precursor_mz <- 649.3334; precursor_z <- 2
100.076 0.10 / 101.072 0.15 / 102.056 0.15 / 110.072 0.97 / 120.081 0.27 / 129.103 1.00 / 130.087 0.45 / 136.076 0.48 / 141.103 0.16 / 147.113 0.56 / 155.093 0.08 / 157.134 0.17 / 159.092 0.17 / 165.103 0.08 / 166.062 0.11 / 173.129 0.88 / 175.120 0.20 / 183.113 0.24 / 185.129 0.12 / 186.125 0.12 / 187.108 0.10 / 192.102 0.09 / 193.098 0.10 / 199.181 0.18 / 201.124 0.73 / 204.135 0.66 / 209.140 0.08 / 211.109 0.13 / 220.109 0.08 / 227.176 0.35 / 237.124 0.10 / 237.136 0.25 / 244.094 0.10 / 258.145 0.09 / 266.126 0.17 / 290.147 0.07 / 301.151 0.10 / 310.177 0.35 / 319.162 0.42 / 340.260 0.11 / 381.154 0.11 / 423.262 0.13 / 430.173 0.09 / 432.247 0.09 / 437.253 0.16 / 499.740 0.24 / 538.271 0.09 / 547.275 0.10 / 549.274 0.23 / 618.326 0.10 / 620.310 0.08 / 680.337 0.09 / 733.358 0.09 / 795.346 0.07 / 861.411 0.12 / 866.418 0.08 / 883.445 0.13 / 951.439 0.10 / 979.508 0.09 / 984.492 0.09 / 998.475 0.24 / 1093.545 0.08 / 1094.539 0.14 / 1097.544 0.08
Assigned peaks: 129.10 y1-H2O, 110.07 Imm-H, 173.13 a2, 201.12 b2, 204.14 y2, 147.11 y1, 130.09 y1-NH3, 319.16 y3, 237.14 VH internal, 183.11 b2-H2O, 499.74 y8++, 998.48 y8, 549.27 y9++, 159.09 Imm-W, 266.13 HQ internal, 437.25 b4, 101.07 Imm-Q, 1094.54 b9, 861.41 y7, 186.13 y2-H2O, 381.15 HQD internal, 301.15 y5-NH3++, 187.11 y2-NH3, 618.33 y5, 244.09 QD internal, 432.25 y4, 430.17 QDW internal, 979.51 b8, 680.34 b6, 733.36 y6, 1097.54 y9, 866.42 b7, 209.14 VH-CO internal
Top candidate: TVVHQDWLN[Deamidated]GK
Match confidence: confident, 99%
Alternatives: none in contention
Calculated monoisotopic mass: 1296.6463 Da
Error: +4.6 ppm
From protein: Immunoglobulin heavy constant gamma 2 (IGHG2, P01859)
Position in protein: 186-196
Protein's organism: Homo sapiens
Observed mass: 1296.652 Da

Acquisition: The sample derives from Homo sapiens. Recorded for this sample: material: cerebrospinal fluid; extract: strong anion exchange eluate, 0.8 M NaCl, chondroitinase ABC; method: Q Exactive, HCD. Fragmentation technique: HCD.